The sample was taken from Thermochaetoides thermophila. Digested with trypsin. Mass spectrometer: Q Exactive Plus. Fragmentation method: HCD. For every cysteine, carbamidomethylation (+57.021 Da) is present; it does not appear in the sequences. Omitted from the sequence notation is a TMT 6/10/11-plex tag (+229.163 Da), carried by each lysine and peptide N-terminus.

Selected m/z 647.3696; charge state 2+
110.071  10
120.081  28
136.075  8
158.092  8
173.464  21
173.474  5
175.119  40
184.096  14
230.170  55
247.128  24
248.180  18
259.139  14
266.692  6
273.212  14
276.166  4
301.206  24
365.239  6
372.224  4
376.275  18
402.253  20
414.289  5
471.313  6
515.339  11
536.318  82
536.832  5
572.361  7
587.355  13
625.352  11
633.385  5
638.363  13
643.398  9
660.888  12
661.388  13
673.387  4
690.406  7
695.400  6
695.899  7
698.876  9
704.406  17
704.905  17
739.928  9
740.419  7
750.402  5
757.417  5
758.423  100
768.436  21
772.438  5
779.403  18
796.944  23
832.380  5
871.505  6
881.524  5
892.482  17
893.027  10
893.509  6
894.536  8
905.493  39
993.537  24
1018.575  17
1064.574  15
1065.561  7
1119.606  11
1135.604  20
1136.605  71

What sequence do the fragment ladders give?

Precursor m/z 647.3696 at 2+ works out to 1292.725 Da neutral mass.

y series, C-terminal end first, starting from the mass of water plus a proton (19.018):
y1 175.119: +156.101 = R
y2 276.166: +101.047 = T
y4 536.318: +260.152 = a gap (could be F + L/I, in either order)
y(n) 779.403: +243.085 = a gap (could be D + Q, or E + N, or G + W, in either order)
y(n) 892.482: +113.079 = L/I
y(n) 993.537: +101.055 = T
MH+ minus the last y ion: 300.19 = A with the terminal +229.16

For the b series, read from the N-terminus and start from a proton (1.007):
b1 301.206: +300.199 = A with the terminal +229.16
b2 402.253: +101.047 = T
b3 515.339: +113.086 = L/I
b4 572.361: +57.022 = G
b5 643.398: +71.037 = A
b6 758.423: +115.025 = D
b7 905.493: +147.070 = F
b8 1018.575: +113.082 = L/I
Remainder from the last b ion to MH+ minus water: 257.15 = a gap (could be R + T, in either order)

The assignment is ATIGADFLTR, and calculation gives its mass as 1292.729 Da. The masses do not tell L from I, so that choice is not read from the ladders.

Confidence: 0.99
Annotation: 175.119 [y1], 276.166 [y2], 536.318 [y4], 779.403 [y7], 892.482 [y8], 993.537 [y9], 301.206 [b1], 402.253 [b2], 515.339 [b3], 572.361 [b4], 643.398 [b5], 758.423 [b6], 905.493 [b7], 1018.575 [b8], 158.092 [y1-NH3], 259.139 [y2-NH3], 372.224 [y3-NH3], 740.419 [b6-H2O], 273.212 [a1], 638.363 [prec-H2O++], 120.081 [imm(F)], 230.170 [intact tag]